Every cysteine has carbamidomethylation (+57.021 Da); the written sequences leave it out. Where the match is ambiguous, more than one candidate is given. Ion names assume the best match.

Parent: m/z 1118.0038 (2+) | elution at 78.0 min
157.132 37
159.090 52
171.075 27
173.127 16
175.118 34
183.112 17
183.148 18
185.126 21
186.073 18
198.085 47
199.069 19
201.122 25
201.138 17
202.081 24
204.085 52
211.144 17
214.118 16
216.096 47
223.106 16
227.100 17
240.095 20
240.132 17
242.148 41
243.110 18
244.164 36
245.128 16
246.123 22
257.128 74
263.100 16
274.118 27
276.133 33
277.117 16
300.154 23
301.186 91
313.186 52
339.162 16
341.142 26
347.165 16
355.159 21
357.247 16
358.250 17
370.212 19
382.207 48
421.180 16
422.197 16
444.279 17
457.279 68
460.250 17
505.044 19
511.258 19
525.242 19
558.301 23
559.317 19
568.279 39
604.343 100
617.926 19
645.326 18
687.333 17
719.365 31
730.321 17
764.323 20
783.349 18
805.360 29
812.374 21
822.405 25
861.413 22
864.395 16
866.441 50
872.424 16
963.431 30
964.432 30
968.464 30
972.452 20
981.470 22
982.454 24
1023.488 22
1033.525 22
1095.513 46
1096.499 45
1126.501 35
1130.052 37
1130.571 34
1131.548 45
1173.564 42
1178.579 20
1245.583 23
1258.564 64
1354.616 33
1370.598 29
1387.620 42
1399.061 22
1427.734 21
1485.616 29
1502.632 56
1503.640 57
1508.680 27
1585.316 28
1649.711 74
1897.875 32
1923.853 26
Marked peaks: y2 at 244.16, y3 at 301.19, y5 at 457.28, y6 at 604.34, y7 at 719.37, y8 at 866.44, y9 at 981.47, y10 at 1095.51, y11 at 1258.56, y12 at 1387.62, y13 at 1502.63, y14 at 1649.71, b2 at 185.13, b3 at 313.19, y9-17 at 964.43, y12-17 at 1370.60, y13-17 at 1485.62, b4-18 at 382.21, b5-18 at 568.28, a2 at 157.13, internal GVG at 214.12, imm W at 159.09, y13 13C at 1503.64
Putative IDs:
#1 AIQSWFDEYNDFDFGVGPK	confident
Mods: none
Monoisotopic mass: 2233.9956 Da
Explained intensity: 37%
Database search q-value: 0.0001
Taxon: Homo sapiens
Measured neutral mass: 2233.993 Da
Peptide ends: one end was not made by the enzyme

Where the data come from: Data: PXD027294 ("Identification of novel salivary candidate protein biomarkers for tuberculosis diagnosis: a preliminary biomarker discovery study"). Biological source: Homo sapiens. Experimental condition: material: saliva. Digestion of the proteins employed trypsin. Instrument used: Q Exactive. Fragmentation used: HCD.